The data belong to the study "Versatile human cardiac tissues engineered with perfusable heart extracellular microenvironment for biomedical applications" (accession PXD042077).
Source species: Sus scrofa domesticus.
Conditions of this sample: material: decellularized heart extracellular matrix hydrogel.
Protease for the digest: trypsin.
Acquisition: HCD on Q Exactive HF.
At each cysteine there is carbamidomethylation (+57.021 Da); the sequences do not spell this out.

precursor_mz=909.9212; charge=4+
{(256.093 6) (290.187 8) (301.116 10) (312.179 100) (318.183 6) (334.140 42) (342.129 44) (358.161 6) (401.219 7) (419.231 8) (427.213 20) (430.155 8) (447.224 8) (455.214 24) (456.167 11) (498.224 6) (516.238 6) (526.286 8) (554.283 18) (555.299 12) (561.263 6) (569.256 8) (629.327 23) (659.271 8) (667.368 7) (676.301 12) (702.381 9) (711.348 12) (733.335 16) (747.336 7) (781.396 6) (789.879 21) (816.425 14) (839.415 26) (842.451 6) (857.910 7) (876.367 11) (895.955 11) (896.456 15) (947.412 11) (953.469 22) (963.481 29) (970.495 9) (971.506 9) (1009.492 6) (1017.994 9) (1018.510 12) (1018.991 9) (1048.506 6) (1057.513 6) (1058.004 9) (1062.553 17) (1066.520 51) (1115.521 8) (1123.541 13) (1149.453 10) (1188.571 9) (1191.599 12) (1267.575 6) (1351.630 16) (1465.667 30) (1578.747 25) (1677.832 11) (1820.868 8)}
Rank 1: ADFINDAEASDLENPEDIVINCEVFNFKDHR
Match confidence: 99%
Mods: only the fixed ones
Error: +2.3 ppm
Intensity explained: 80%
Bond coverage: 25 of 30
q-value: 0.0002
Residues whose order the peaks leave open: A1-F3, S10-D11, L12-E13, H30-R31
Ion assignments: 312.179: y2, 427.213: y3, 555.299: y4, 702.381: y5, 816.425: y6, 963.481: y7, 1062.553: y8, 1191.599: y9, 1351.630: y10, 1465.667: y11, 733.335: y11(2+), 1578.747: y12, 789.879: y12(2+), 1677.832: y13, 839.415: y13(2+), 895.955: y14(2+), 953.469: y15(2+), 1017.994: y16(2+), 1066.520: y17(2+), 711.348: y17(3+), 1123.541: y18(2+), 334.140: b3, 447.224: b4, 561.263: b5, 676.301: b6, 747.336: b7, 876.367: b8, 947.412: b9, 1149.453: b11, 1009.492: y16-NH3(2+), 1057.513: y17-H2O(2+), 1058.004: y17-NH3(2+), 659.271: b6-NH3, 419.231: a4, 301.116: NDA internal, 342.129: PED internal, 358.161: DLE internal, 430.155: NDAE internal, 455.214: PEDI internal, 554.283: PEDIV internal, 667.368: PEDIVI internal, 896.456: y14(2+) M+1